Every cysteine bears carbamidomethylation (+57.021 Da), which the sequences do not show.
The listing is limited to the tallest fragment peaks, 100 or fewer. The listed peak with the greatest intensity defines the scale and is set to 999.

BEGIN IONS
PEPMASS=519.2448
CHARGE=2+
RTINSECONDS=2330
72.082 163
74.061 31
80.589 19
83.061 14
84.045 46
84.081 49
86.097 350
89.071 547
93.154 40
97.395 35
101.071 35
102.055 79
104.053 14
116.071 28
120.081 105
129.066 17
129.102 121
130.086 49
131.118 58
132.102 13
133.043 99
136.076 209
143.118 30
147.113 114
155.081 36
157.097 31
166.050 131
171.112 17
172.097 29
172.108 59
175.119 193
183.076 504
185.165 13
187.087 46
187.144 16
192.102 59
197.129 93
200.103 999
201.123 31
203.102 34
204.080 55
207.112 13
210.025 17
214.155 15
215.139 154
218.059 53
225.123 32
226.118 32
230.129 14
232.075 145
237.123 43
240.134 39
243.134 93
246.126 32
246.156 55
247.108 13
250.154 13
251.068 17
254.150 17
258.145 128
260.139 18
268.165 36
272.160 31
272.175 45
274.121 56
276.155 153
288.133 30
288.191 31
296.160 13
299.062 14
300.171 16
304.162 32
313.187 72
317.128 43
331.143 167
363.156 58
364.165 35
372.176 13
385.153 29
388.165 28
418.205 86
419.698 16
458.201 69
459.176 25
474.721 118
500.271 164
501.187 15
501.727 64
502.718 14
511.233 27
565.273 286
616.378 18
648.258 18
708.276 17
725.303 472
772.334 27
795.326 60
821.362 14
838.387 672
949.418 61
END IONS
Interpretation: AQLCFNER 99%
Mods: only the fixed ones
Error: -0.9 ppm
Bond coverage: 6 of 7
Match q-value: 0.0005
Protein: Chitin-binding type-2 domain-containing protein (PLOB_00037389, A0ABN8P9A9)
Protein positions: 708-715
Organism: Porites lobata
Peptide ends: one end was not made by the enzyme
Order taken from the database: A1-Q2
Interpreted peaks: 84.045: immonium E-H2O, 86.097: immonium L/I, 101.071: immonium Q, 102.055: immonium E, 120.081: immonium F, 133.043: immonium C(cam), 172.108: a2, 175.119: y1, 183.076: b2-NH3, 200.103: b2, 246.126: int LC-CO, 274.121: int LC, 296.160: b3-NH3, 304.162: y2, 313.187: b3, 363.156: y5 2+, 418.205: y3, 419.698: y6 2+, 474.721: y7-H2O 2+, 565.273: y4, 708.276: y5-NH3, 725.303: y5, 821.362: y6-NH3, 838.387: y6, 949.418: y7-NH3

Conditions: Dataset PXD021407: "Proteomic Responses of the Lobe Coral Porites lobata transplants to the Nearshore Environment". The analysed material came from Porites lobata. Sample conditions: material: coral fragment; extract: host S9 post-mitochondrial protein fraction, tryptic digest. The proteins underwent trypsin digestion. Setup: Q Exactive, HCD.